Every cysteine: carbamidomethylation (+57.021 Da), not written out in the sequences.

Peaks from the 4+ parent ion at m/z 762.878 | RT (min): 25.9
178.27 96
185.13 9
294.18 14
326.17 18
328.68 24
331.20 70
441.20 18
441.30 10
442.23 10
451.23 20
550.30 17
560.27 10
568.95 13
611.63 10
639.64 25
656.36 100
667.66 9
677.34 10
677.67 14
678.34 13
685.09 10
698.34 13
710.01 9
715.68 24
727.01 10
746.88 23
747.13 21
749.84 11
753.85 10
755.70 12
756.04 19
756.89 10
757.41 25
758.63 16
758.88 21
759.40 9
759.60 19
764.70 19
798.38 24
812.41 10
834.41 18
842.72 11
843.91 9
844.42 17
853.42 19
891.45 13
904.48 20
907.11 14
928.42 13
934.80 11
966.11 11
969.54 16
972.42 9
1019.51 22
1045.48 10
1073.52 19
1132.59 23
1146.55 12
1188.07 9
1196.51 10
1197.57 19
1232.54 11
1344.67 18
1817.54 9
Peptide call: LAEHVTYVHM(+15.99)HNKQPDLDFTPVEPSK
Assignment confidence: probable
Chemical formula: C136H206N36O42S
Cleavages seen: 11 of 25
Neutral mass: 3047.483 Da
Assignments:
m/z 185.13: b2
m/z 326.17: int(PDL)
m/z 328.68: y6++
m/z 331.20: y3
m/z 441.20: int(PDLD)
m/z 442.23: y4-H2O
m/z 451.23: b4
m/z 550.30: b5
m/z 568.95: b14+++
m/z 639.64: b16+++
m/z 656.36: y6
m/z 677.34: b17+++
m/z 677.67: b17+++ isotope
m/z 715.68: b18+++
m/z 746.88: parent-CH4SO++++
m/z 747.13: parent-CH4SO++++ isotope
m/z 757.41: y7
m/z 758.63: parent-NH3++++
m/z 758.88: parent-NH3++++ isotope
m/z 764.70: b19+++
m/z 798.38: b20+++
m/z 843.91: b14-H2O++
m/z 844.42: b14-H2O++ isotope
m/z 904.48: y8
m/z 1019.51: y9
m/z 1132.59: y10
m/z 1146.55: b19++
m/z 1188.07: b20-H2O++
m/z 1197.57: b10
m/z 1344.67: y12

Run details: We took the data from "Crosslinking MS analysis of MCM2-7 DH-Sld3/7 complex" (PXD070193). The sample was taken from Saccharomyces cerevisiae. Experimental condition: run type: fraction series; material: purified MCM2-7 double hexamer-Sld3/Sld7 protein complex; treatment: BS3 crosslinking; dose: 5 mM BS3; extract: tryptic peptides, size exclusion enriched crosslinked peptides; fraction: SEC fraction 8. Proteins were subjected to digestion with trypsin. Measurements were performed with Orbitrap Fusion Lumos as the instrument.